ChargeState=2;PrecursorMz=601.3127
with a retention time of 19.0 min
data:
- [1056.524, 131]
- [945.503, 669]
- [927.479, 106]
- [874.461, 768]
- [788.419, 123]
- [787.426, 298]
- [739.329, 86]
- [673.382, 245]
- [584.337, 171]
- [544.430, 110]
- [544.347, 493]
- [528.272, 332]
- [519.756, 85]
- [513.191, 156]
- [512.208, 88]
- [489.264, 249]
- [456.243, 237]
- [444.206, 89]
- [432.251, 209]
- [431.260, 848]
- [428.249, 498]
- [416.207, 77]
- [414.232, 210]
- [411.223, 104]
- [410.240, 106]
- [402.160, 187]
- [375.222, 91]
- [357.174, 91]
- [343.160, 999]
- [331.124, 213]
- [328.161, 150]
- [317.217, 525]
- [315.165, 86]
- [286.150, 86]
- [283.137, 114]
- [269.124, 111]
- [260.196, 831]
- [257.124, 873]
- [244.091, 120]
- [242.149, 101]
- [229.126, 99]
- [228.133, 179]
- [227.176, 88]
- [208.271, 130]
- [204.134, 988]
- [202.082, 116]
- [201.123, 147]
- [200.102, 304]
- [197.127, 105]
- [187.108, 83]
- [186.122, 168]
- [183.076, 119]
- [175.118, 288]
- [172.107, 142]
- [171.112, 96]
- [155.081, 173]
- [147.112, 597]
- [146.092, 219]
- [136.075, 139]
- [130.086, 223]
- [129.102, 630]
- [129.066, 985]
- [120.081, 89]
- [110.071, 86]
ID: GAQASNEINLGK (0.99)
Modified residues: none; Molecular formula: C49H84N16O19; Precursor mass error: +0.8 ppm; Matched intensity: 64%; Cleavages seen: 10 of 11; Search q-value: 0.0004; Precursor neutral mass: 1200.611 Da; Residues the ladder does not order: G1-A2
Assignments: y1+ at 147.112, y2+ at 204.134, y3+ at 317.217, y4+ at 431.260, y5+ at 544.347, y6+ at 673.382, y7+ at 787.426, y8+ at 874.461, y9+ at 945.503, b2+ at 129.066, b3+ at 257.124, b4+ at 328.161, y1-H2O+ at 129.102, y1-NH3+ at 130.086, y2-H2O+ at 186.122, y2-NH3+ at 187.108, y4-NH3+ at 414.232, y9-H2O+ at 927.479, y10-NH3+ at 1056.524, y10-H2O++ at 528.272, b6-NH3+ at 512.208, a3+ at 229.126, internal LG at 171.112, internal AQ-CO at 172.107, internal AQ at 200.102, internal SN at 202.082, internal IN at 228.133, internal NE at 244.091, internal SNE at 331.124, internal NEI at 357.174, internal ASNE at 402.160, internal SNEI at 444.206

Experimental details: The protein sample was treated with trypsin for digestion. Data were collected with HCD fragmentation on Q Exactive.